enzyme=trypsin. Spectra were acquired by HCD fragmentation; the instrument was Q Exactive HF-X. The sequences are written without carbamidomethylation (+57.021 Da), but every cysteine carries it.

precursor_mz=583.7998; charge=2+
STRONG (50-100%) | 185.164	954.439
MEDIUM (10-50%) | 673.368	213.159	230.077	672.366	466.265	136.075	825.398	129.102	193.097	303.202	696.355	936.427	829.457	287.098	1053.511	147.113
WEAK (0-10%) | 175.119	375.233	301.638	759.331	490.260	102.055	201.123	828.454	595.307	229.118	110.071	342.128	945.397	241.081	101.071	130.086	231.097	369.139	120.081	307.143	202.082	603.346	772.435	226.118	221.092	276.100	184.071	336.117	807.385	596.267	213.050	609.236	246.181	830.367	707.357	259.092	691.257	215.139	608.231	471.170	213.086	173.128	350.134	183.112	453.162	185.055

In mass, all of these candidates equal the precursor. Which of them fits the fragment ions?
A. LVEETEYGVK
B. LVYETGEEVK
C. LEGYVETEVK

Final answer: A, LVEETEYGVK. How many b and y ions does each candidate match? 10 for A, 5 for B and 3 for C.

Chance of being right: 99%
Assigned peaks: y1+ 147.113; y2+ 246.181; y3+ 303.202; y4+ 466.265; y5+ 595.307; y6+ 696.355; y7+ 825.398; y8+ 954.439; y9+ 1053.511; b2+ 213.159; y1-H2O+ 129.102; y1-NH3+ 130.086; y7-H2O+ 807.385; y8-H2O+ 936.427; a2+ 185.164; YG-CO internal 193.097; VE-CO internal 201.123; ET-H2O internal 213.086; YG internal 221.092; VE internal 229.118; ET internal 231.097; EE-H2O internal 241.081; EE internal 259.092; EYG internal 350.134; imm E 102.055; imm Y 136.075